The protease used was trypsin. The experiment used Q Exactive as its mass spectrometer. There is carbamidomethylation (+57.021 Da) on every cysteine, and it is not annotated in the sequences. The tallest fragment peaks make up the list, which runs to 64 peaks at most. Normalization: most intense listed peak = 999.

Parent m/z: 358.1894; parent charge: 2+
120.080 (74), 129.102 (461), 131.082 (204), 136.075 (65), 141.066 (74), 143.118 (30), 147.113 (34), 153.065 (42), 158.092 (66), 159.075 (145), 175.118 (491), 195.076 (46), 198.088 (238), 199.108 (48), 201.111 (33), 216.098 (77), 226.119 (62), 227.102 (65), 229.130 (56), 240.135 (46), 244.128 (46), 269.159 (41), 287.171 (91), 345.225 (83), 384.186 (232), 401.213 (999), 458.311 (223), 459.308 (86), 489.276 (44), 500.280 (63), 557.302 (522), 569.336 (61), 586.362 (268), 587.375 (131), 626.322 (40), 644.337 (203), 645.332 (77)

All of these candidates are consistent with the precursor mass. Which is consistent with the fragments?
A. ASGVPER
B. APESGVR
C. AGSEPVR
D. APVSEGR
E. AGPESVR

A fits best. Matching the b and y ions to the spectrum gives 7 for A, 2 for B, 4 for C, 2 for D and 3 for E.

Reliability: almost certain, 99%
Fragment ions: 131.082 -> a2, 141.066 -> b2-18, 158.092 -> y1-17, 159.075 -> b2, 175.118 -> y1, 198.088 -> b3-18, 199.108 -> internal PE-28, 216.098 -> b3, 226.119 -> internal SGV-18, 227.102 -> internal PE, 244.128 -> internal SGV, 384.186 -> y3-17, 401.213 -> y3, 500.280 -> y4, 557.302 -> y5, 626.322 -> y6-18, 644.337 -> y6